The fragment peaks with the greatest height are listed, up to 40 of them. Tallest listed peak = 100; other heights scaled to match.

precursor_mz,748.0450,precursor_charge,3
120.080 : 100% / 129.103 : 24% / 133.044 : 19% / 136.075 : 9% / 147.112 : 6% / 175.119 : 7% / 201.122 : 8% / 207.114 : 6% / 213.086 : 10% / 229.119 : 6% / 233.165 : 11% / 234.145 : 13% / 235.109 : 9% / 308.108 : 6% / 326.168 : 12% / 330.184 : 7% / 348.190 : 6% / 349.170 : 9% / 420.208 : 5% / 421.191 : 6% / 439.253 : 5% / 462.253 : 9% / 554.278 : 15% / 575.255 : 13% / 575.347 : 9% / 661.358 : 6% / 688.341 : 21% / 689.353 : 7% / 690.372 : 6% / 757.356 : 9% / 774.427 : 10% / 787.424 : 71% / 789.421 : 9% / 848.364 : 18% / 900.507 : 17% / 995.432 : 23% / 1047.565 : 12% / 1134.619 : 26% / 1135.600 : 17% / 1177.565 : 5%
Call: KC(cam)GSAAIC(cam)FISFLPDILDSK
Probability correct: 99%
Not ruled out: none
Elemental formula: C100H160N24O30S2
Theoretical neutral mass: 2241.1174 Da
Precursor error: -1.9 ppm
Intensity explained: 83%
Bonds covered: 14 of 19
Source protein: Protein disulfide-isomerase 2-3 (PDIL2-3, O48773)
Residues: 289-308
Protein's organism: Arabidopsis thaliana
Observed mass: 2241.113 Da
Order not shown by the fragments: K1-A6
Peak identities:
immonium F: 120.080
y1-18: 129.103
immonium C(cam): 133.044
y1: 147.112
internal IS: 201.122
internal SF-28: 207.114
internal PD: 213.086
internal DI: 229.119
y2: 234.145
internal SF: 235.109
internal LPD: 326.168
internal FIS: 348.190
y3: 349.170
internal IC(cam)F: 421.191
internal LPDI: 439.253
y4: 462.253
internal PDILD: 554.278
b6: 575.255
y5: 575.347
b7: 688.341
y6: 690.372
y7: 787.424
b8: 848.364
y8: 900.507
b9: 995.432
y9: 1047.565
y10: 1134.619
b11-18: 1177.565

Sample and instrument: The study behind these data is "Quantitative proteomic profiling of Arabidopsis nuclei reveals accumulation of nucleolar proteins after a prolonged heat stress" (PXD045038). The sample comes from Arabidopsis thaliana. The study asks how heat stress changes the nuclear proteome of Arabidopsis seedlings. Nuclei were isolated from 15-day-old Col-0 seedlings at 22 °C, after 37 °C for 4 h or 24 h, and after 24 h recovery at 22 °C, with three biological replicates each, and analysed by label-free quantification. Sample conditions: strain: Col-0; material: seedling nuclei; time: 15-day-old seedlings; medium: MS medium with 1% sucrose; extract: nuclear protein extract. Cleaved with trypsin. Instrument | Q Exactive Plus.